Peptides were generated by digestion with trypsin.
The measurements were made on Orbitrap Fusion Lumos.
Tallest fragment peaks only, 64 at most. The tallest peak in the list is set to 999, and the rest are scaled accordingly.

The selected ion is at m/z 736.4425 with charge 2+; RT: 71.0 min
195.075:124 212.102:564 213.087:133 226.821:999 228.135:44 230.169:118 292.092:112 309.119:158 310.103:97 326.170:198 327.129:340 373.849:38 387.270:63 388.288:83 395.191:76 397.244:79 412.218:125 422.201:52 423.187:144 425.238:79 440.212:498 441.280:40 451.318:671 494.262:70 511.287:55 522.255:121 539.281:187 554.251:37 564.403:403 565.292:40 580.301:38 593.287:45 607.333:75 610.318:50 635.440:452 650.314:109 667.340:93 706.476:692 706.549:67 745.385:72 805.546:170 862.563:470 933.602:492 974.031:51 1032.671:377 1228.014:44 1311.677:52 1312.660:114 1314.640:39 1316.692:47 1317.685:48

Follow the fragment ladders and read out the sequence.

The precursor m/z of 736.4425 at charge 2+ translates to a neutral mass of 1470.870 Da.

y-ion ladder, read starting at the C-terminus, from H2O plus a proton (19.018):
y1 451.318: +432.300 = K(+304.21)
y2 564.403: +113.085 = L/I
y3 635.440: +71.037 = A
y4 706.476: +71.036 = A
y5 805.546: +99.070 = V
y6 862.563: +57.017 = G
y7 933.602: +71.039 = A
y8 1032.671: +99.069 = V
Difference between MH+ and the last y ion: 439.21 = unidentified residues

b ladder as read from the N-terminus, with a proton (1.007) as the base:
b2 212.102: +211.095 = perhaps N + P (order unknown)
b3 327.129: +115.027 = D
b4 440.212: +113.083 = L/I
b5 539.281: +99.069 = V
b6 610.318: +71.037 = A
b7 667.340: +57.022 = G

These steps get as far as (211.095 Da)DLVAGVAALK[TMTpro], leaving the gaps open. I and L are not distinguished.

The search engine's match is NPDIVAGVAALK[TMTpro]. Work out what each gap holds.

The gap of 211.095 is NP, calculated 211.096.
Peptide mass: 1470.873 Da (calculated).

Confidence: confident
Explained peaks:
195.075,b2-17
212.102,b2
213.087,int(PD)
228.135,int(VAG)
309.119,b3-18
310.103,b3-17
326.170,int(PDI)
327.129,b3
412.218,a4
422.201,b4-18
423.187,b4-17
425.238,int(PDIV)
440.212,b4
451.318,y1
511.287,a5
522.255,b5-17
539.281,b5
564.403,y2
593.287,b6-17
610.318,b6
635.440,y3
650.314,b7-17
667.340,b7
706.476,y4
805.546,y5
862.563,y6
933.602,y7
1032.671,y8